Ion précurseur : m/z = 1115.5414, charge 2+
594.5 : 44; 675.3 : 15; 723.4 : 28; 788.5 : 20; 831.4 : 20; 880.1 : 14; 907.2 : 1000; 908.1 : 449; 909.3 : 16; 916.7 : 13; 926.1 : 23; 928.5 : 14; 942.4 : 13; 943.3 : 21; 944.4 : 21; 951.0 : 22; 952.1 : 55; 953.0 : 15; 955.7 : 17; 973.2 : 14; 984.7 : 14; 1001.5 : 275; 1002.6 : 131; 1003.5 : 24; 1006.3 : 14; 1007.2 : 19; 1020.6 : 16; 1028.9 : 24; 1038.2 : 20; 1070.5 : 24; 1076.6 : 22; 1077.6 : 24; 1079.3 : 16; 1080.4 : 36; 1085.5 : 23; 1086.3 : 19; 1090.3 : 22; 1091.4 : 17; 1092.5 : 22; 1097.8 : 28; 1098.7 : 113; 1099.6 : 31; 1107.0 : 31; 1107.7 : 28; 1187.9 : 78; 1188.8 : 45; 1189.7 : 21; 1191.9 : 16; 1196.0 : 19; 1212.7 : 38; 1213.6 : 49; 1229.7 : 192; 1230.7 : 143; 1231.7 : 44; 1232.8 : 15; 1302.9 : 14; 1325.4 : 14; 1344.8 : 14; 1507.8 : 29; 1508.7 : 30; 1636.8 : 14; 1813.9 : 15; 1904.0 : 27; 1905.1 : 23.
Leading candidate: ARVPGIEYDNGLNNNYHQR
Certainty: fairly confident
Close rivals: none
Molecular formula: C95H144N32O31 | Precursor mass error: +0.3 ppm | Matched intensity: 30% | Bond coverage: 5 of 18 | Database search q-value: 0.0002 | Neutral mass: 2229.068 Da | Order not shown by the fragments: A1-V3, P4-I6, Y8-D9, N10-N13, N14-R19
Fragment matches:
  831.4 y(6)+
  1229.7 y(10)+
  1507.8 y(12)+
  1904.0 y(16)+
  594.5 b(6)+
  723.4 b(7)+
  1001.5 b(9)+
  1212.7 y(10)-NH3+
  1098.7 b(10)-NH3+ or y(9)-NH3+
  1002.6 b(9)+ 13C
  1230.7 y(10)+ 13C
  1508.7 y(12)+ 13C
  1905.1 y(16)+ 13C

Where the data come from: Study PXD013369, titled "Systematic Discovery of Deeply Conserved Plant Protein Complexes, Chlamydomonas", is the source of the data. Sample species: Chlamydomonas reinhardtii. Conditions of this sample: run type: fraction series; strain: UTEX 2337 (cell wall-less); material: whole cells; extract: nuclear extract (CelLytic PN kit); method: size exclusion fractionation (BioSep-SEC-s4000), Orbitrap Fusion; fraction: 27. Digestion was done with trypsin. Fragment tolerance: 0.5 m/z.